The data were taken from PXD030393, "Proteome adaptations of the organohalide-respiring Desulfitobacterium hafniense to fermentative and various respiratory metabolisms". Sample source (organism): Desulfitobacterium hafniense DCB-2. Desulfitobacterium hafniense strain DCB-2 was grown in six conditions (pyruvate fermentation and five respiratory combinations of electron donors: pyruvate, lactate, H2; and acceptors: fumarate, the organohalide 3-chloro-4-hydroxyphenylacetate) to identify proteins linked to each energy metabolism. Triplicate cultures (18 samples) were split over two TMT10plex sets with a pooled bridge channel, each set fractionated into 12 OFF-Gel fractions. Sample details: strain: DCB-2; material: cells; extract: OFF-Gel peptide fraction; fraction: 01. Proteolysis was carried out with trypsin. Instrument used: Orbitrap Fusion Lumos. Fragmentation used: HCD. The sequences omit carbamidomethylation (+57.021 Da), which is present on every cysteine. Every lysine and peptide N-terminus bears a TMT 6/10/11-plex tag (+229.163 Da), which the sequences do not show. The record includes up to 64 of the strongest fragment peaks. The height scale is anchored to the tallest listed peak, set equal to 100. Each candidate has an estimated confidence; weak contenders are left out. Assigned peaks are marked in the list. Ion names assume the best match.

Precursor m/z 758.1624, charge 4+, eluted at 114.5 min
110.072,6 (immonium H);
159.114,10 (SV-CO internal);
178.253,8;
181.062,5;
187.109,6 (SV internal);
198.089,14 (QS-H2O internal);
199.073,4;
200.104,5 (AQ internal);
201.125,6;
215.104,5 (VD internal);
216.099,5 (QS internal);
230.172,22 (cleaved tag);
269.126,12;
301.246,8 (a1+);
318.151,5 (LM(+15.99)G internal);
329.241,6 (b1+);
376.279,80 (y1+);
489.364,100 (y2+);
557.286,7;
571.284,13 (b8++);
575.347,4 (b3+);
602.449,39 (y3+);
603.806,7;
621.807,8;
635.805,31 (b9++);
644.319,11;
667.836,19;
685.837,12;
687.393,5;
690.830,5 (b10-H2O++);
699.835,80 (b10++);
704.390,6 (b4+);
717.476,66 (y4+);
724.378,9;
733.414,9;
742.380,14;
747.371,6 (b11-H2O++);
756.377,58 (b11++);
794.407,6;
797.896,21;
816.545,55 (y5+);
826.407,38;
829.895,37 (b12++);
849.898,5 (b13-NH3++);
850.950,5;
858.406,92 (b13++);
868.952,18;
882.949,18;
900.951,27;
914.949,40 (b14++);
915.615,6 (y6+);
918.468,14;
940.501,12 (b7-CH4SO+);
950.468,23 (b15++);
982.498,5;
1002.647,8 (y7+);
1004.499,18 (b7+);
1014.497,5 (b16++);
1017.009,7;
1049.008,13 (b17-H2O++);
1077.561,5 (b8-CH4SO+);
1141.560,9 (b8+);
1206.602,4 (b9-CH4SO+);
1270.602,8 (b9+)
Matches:
1. VM(+15.99)VEGQDHEQLM(+15.99)GLAQSVVDIIK: firm, 99%
PTMs: oxidation on M2 and oxidation on M12 | Calculated monoisotopic mass: 3028.5979 Da | Mass error: +7.5 ppm | Explained intensity: 76% | Backbone bonds with an ion: 19 of 22 | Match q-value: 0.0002 | Protein: Phosphoglucosamine mutase (glmM, Q24NW7) | Location: 419-441 | Measured neutral mass: 3028.620 Da